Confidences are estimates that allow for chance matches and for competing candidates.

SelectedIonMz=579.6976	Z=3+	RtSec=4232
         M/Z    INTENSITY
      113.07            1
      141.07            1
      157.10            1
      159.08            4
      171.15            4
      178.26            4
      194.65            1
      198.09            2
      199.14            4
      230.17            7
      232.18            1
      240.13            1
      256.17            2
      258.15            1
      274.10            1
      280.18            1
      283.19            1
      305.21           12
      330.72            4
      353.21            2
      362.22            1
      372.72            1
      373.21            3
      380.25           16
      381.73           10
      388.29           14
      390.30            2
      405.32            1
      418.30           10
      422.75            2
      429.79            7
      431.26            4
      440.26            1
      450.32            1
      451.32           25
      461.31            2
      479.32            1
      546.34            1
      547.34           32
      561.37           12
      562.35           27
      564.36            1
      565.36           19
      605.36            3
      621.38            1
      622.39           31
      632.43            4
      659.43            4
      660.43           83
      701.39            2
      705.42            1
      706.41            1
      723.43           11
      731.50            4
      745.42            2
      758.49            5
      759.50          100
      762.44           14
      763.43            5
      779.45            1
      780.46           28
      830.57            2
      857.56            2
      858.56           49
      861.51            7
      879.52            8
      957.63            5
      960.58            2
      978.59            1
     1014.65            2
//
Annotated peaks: y1 451.32 | y2 565.36 | y2²⁺ 283.19 | y3 622.39 | y4 723.43 | y4²⁺ 362.22 | y5 780.46 | y6 879.52 | y6²⁺ 440.26 | y7 978.59 | b1 418.30 | b2 547.34 | b3 660.43 | b4 759.50 | b5 858.56 | b6 957.63 | b7 1014.65 | y3-NH3 605.36 | y4-H2O 705.42 | y4-NH3 706.41 | y4-H2O²⁺ 353.21 | y5-H2O 762.44 | y5-NH3 763.43 | y5-H2O²⁺ 381.73 | y6-H2O 861.51 | y6-H2O²⁺ 431.26 | y7-H2O 960.58 | a1 390.30 | a3 632.43 | a4 731.50 | a5 830.57 | internal-GT-H2O 141.07 | internal-VG 157.10 | internal-GT 159.08 | internal-VV-CO 171.15 | internal-VV 199.14 | internal-VGT-H2O 240.13 | internal-VVG 256.17 | internal-VGT 258.15 | whole tag 305.21
Rank 1: (+304.21)-IEIVVVGTGNK(+304.21)
Probability: 0.99
PTMs: a TMTpro tag on the N-terminus and a TMTpro tag on K11 | Precursor mass error: +1.0 ppm | Intensity explained: 80% | Cleavages seen: 10 of 10 | Organism: Mus musculus | Order not fixed by the main ion series: none

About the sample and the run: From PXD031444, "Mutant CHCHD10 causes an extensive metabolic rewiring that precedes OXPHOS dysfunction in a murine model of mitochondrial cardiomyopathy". Sample origin: Mus musculus. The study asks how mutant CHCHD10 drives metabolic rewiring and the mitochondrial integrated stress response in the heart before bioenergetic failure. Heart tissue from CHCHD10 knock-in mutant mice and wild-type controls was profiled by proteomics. The sample: material: heart. The sample was digested using trypsin. Instrument = Orbitrap Fusion Lumos; fragmentation = HCD.